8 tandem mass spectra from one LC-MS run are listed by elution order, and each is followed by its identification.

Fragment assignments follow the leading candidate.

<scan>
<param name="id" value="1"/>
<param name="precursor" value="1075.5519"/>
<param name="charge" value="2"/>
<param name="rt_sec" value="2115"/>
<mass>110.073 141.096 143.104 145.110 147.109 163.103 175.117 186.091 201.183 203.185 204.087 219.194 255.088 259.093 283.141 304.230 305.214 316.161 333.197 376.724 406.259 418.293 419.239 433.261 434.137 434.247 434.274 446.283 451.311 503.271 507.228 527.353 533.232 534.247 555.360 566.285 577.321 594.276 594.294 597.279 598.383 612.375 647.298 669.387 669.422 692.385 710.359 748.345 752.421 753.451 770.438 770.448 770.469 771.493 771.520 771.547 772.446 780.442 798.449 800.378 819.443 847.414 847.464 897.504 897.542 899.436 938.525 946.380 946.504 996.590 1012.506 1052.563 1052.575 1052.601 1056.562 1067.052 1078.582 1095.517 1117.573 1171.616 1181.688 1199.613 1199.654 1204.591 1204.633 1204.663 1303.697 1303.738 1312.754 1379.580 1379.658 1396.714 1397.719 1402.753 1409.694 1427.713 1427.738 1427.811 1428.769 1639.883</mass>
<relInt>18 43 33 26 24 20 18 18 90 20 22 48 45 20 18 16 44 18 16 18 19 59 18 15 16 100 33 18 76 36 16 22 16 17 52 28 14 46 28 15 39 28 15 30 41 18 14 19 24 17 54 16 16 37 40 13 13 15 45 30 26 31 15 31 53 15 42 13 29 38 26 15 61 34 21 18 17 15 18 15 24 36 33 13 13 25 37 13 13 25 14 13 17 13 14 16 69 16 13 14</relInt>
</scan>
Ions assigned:
175.117 → y1
771.520 → y7
1204.633 → y11
1303.697 → y12
1402.753 → y13
434.247 → b1
594.294 → b2
748.345 → b4
847.414 → b5
946.504 → b6
316.161 → y3-17
406.259 → a1
566.285 → a2
1067.052 → precursor-17^2+
Interpretation: (+304.21)-EC(+57.02)PGVVSC(+57.02)ADILVLSAR (0.90)

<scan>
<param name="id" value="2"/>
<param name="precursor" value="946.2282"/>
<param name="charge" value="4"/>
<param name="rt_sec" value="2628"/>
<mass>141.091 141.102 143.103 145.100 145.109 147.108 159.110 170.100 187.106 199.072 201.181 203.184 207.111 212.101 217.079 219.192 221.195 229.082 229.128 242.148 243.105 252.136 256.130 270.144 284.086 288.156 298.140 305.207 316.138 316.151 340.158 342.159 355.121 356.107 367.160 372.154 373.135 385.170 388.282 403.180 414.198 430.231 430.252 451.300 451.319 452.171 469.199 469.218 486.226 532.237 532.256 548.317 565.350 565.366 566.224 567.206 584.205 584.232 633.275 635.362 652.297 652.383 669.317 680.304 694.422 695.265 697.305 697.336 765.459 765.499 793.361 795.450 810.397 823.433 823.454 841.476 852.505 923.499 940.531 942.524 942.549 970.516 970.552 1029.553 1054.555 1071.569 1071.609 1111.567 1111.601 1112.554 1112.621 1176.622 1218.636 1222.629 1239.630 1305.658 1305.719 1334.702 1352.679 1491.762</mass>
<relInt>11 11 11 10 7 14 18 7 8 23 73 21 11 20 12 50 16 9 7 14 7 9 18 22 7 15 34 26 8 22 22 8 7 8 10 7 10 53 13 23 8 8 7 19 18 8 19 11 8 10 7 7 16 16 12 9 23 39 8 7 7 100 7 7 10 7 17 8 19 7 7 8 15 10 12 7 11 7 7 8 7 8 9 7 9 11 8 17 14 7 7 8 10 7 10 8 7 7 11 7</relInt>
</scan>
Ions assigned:
451.319 → y1
565.366 → y2
652.383 → y3
765.459 → y4
852.505 → y5
1054.555 → y7
1111.601 → y8
1239.630 → y9
217.079 → b2
316.151 → b3
403.180 → b4
1491.762 → b10
635.362 → y3-17
1222.629 → y9-17
1334.702 → y10-18
199.072 → b2-18
298.140 → b3-18
385.170 → b4-18
532.237 → b5-18
633.275 → b6-18
288.156 → a3
340.158 → internal PNQ
355.121 → internal QED-18
373.135 → internal QED
414.198 → internal LQGD
469.199 → internal EPNQ
823.454 → internal NK(+304.21)FE
Interpretation: (+42.01)-SSVSFTFNK(+304.21)FEPNQEDLILQGDSSISNK(+304.21) (0.90)

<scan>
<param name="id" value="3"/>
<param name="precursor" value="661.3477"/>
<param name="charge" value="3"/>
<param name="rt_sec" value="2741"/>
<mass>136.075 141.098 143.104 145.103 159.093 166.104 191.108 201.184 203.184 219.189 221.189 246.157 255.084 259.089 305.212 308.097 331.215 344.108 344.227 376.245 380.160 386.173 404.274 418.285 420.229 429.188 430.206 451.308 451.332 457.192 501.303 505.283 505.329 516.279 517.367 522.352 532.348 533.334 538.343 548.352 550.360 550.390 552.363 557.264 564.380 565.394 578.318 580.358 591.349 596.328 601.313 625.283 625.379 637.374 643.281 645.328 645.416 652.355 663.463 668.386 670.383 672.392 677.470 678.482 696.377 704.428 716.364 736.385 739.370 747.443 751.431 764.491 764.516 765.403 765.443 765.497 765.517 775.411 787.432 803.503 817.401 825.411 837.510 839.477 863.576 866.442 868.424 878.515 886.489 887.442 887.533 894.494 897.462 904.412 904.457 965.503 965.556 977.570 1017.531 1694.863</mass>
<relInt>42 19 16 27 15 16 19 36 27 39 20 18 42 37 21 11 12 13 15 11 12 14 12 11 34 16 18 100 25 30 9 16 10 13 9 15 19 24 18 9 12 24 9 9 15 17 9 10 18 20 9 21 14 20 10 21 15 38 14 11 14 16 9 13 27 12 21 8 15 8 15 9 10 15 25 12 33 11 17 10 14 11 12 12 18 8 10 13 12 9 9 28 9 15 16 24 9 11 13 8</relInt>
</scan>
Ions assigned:
516.279 → y4
645.328 → y5
716.364 → y6
817.401 → y7
904.457 → y8
1017.531 → y9
739.370 → y13^2+
376.245 → b1
505.283 → b2
652.355 → b3
765.443 → b4
894.494 → b5
965.503 → b6
747.443 → b4-18
305.212 → intact tag
Interpretation: (+304.21)-AEFIEALSTAENQVR (0.90)

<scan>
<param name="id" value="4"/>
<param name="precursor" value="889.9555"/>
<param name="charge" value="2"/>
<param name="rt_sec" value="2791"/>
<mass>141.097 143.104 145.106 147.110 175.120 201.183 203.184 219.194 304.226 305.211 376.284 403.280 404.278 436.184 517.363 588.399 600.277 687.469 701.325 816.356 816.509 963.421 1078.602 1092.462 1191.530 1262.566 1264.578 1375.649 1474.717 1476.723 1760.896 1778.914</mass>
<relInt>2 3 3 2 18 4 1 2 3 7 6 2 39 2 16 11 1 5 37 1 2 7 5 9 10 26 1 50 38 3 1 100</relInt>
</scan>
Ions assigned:
175.120 → y1
600.277 → y4
701.325 → y5
816.356 → y6
963.421 → y7
1092.462 → y8
1191.530 → y9
1262.566 → y10
1375.649 → y11
404.278 → b1
517.363 → b2
588.399 → b3
687.469 → b4
816.509 → b5
1078.602 → b7
436.184 → y3-17
376.284 → a1
1778.914 → precursor
305.211 → intact tag
Interpretation: (+304.21)-VIAVEFDTFYDR (0.99)

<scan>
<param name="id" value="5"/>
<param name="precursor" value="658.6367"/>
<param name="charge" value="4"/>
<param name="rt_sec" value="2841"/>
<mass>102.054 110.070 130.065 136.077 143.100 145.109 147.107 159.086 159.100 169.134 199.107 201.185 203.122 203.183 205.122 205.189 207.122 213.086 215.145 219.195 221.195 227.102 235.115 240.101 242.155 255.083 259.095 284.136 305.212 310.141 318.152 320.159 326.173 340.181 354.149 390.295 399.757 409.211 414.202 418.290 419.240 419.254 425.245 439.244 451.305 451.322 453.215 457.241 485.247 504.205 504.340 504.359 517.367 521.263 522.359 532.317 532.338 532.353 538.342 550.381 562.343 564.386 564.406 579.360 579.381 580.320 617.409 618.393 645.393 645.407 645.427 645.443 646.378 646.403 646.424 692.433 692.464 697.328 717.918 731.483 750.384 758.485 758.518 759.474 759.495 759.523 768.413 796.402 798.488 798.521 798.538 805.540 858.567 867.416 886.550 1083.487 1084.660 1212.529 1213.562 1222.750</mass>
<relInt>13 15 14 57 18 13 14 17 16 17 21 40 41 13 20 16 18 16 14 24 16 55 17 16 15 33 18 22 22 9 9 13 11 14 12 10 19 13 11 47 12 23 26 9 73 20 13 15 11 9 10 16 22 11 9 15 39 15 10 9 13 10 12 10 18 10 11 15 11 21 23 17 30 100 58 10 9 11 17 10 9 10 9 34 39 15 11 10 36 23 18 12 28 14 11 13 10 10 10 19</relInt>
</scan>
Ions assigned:
451.322 → y1
564.406 → y2
798.521 → y4
399.757 → y4^2+
1222.750 → y8
717.918 → y10^2+
418.290 → b1
517.367 → b2
646.403 → b3
759.495 → b4
858.567 → b5
1084.660 → b7
390.295 → a1
102.054 → immonium E
110.070 → immonium H
305.212 → intact tag
Interpretation: (+304.21)-LVEIVPELPDPVLDPHIK(+304.21) (0.99)

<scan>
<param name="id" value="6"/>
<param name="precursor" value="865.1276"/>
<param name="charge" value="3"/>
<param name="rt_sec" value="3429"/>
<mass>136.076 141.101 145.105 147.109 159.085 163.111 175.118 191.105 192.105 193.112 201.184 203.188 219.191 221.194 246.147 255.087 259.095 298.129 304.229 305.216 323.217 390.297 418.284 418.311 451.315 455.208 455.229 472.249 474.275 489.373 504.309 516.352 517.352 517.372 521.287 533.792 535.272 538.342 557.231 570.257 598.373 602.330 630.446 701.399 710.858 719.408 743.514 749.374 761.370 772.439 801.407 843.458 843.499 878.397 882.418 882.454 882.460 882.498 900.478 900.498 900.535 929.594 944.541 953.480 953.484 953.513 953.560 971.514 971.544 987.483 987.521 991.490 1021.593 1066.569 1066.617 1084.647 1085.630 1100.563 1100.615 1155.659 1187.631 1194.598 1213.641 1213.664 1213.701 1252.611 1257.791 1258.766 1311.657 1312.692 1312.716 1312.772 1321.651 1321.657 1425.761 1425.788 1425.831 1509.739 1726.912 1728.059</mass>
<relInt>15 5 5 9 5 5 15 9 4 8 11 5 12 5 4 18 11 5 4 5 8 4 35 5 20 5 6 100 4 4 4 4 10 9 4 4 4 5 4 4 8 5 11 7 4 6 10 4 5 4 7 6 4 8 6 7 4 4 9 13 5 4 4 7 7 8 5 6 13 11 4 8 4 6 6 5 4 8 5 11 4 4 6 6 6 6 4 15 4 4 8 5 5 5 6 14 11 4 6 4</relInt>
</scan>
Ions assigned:
175.118 → y1
474.275 → y3
602.330 → y4
701.399 → y5
772.439 → y6
843.499 → y7
900.498 → y8
971.544 → y9
1084.647 → y10
1155.659 → y11
504.309 → b2
719.408 → b4
882.460 → b5
953.513 → b6
1066.569 → b7
1100.563 → y21-18^2+
1321.657 → b10-18
136.076 → immonium Y
Interpretation: (+304.21)-AQTNYALEGSVAIAGAAVQWLR (0.99)
Further peaks fit a co-eluting peptide: (+304.21)-LVLLWTLDPAER (2+, m/z 865.50): y4 472.249, b3 630.446, y7 801.407, y8 987.483, b8 1258.766, y11 1312.716

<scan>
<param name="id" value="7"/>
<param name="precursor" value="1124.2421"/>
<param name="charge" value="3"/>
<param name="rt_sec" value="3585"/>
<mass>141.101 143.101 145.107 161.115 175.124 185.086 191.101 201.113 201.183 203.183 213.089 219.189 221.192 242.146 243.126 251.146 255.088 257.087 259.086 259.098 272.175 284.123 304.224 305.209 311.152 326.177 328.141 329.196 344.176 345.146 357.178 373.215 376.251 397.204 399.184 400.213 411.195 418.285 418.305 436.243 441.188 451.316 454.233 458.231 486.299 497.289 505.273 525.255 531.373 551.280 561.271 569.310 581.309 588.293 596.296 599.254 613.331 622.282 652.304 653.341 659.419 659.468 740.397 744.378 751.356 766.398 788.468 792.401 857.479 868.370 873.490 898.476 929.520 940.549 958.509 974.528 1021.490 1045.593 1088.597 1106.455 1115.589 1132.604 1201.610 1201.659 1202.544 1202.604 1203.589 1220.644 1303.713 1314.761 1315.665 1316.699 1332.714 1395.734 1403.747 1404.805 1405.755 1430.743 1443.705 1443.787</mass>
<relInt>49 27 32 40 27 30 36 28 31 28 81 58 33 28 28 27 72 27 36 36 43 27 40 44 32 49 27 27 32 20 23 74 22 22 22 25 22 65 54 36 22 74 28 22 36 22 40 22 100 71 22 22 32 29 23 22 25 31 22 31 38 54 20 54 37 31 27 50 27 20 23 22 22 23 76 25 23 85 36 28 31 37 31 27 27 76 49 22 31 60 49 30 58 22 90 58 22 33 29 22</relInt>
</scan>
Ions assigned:
272.175 → y2
373.215 → y3
486.299 → y4
744.378 → y6
857.479 → y7
958.509 → y8
1202.604 → y10
1315.665 → y11
1443.705 → y12
418.285 → b1
531.373 → b2
659.419 → b3
788.468 → b4
974.528 → b6
1045.593 → b7
1132.604 → b8
1332.714 → b10
1403.747 → b11
1115.589 → b8-17
1201.610 → b9-18
284.123 → internal APD
344.176 → internal ETL
397.204 → internal LAPD
305.209 → intact tag
Interpretation: (+304.21)-LLQEEGASSLAPDLQAQIDETLEEITPR (0.99)

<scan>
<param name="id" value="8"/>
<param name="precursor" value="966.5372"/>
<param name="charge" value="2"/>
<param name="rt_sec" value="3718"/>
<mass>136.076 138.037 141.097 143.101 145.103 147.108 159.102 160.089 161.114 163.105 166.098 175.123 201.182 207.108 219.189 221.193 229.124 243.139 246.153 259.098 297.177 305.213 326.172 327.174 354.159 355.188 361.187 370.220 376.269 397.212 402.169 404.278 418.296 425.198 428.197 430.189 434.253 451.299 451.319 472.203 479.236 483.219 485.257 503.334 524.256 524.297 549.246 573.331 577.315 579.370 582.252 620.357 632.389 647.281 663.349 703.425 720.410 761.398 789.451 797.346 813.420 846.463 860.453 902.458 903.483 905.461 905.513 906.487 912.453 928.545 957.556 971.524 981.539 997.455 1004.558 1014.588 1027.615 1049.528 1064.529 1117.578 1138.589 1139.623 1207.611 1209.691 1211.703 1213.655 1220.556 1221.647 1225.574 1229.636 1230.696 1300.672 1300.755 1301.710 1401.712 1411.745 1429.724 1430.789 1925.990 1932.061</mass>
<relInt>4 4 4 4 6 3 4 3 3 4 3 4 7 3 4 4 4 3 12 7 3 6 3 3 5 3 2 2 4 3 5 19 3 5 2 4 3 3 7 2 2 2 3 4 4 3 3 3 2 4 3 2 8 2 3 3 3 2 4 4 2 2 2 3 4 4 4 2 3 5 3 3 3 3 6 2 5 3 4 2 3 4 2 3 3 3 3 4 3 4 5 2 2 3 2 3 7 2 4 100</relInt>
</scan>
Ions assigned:
246.153 → y2
361.187 → y3
573.331 → y5
928.545 → y8
1027.615 → y9
1429.724 → y13
404.278 → b1
632.389 → b3
703.425 → b4
1004.558 → b7
1230.696 → b9
229.124 → y2-17
1411.745 → y13-18
957.556 → precursor-18^2+
305.213 → intact tag
Interpretation: (+304.21)-VVEASDVILEVLDAR (0.90)

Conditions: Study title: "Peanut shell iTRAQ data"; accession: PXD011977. Biological source: Arachis hypogaea. Sample details: run type: fraction series; material: shell; extract: high-pH reversed-phase peptide fraction; itraq channels: mixed treatment conditions. Protein cleavage by trypsin. Source instrument: TripleTOF 5600.